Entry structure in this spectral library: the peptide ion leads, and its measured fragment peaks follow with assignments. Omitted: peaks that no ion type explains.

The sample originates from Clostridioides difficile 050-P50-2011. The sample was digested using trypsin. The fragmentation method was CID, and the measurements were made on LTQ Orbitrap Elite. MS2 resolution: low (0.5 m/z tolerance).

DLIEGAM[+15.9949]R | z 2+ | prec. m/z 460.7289
201.18 26 a2
229.03 42 b2
314.09 3 a3
322.14 4 y2
324.25 3 b3-H2O
342.15 32 b3
346.77 42 y6(2+)
443.19 29 a4
450.13 44 y4
451.47 52 p-H2O(2+)
471.25 9 b4
528.26 3 b5
579.23 100 y5
580.19 22 y5+i
692.33 50 y6
693.34 17 y6+i
746.30 3 b7
Match confidence: 99%

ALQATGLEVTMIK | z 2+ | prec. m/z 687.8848
384.34 23 b4
485.27 27 b5
492.34 37 y4
655.48 34 b7
678.66 100 p-H2O(2+)
883.53 29 b9
890.59 37 y8
991.54 50 y9
1228.61 30 b12
Match confidence: 95%

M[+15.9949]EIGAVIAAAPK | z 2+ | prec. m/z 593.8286
244.14 8 y2
249.13 3 a2
259.09 8 b2-H2O
277.09 18 b2
315.18 9 y3
372.16 3 b3-H2O
386.36 5 y4
390.16 52 b3
391.26 8 b3+i
429.31 3 b4-H2O
447.22 3 b4
457.32 12 y5
458.33 2 y5+i
490.31 3 a5
500.24 4 b5-H2O
518.34 8 b5
570.43 22 y6
617.31 7 b6
669.51 21 y7
670.50 6 y7+i
730.43 7 b7
740.51 13 y8
741.61 3 y8+i
797.53 100 y9
798.53 39 y9+i
801.47 4 b8
872.49 10 b9
873.49 3 b9+i
910.61 44 y10
911.60 18 y10+i
943.54 10 b10
944.58 4 b10+i
1039.63 4 y11
Match confidence: 99%

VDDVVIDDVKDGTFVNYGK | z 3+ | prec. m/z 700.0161
215.12 3 b2
330.10 11 b3
401.21 8 a4
411.26 4 b4-H2O
429.22 16 b4
430.30 2 b4+i
481.36 3 y4
510.29 4 b5-H2O
528.34 12 b5
529.42 2 b5+i
580.33 6 y5
581.42 2 y5+i
641.35 6 b6
642.39 2 b6+i
672.06 8 y12(2+)
686.27 5 b13(2+)
727.43 9 y6
728.46 2 y6+i
729.57 24 y13(2+)
759.91 2 b14(2+)
777.13 21 y14-H2O(2+)
786.16 64 y14(2+)
835.69 100 y15(2+)
871.41 3 b8
872.33 2 b8+i
885.29 18 y16(2+) or y8
942.73 67 y17(2+)
970.48 2 b9
1000.34 25 y18(2+) or y9
Match confidence: 99%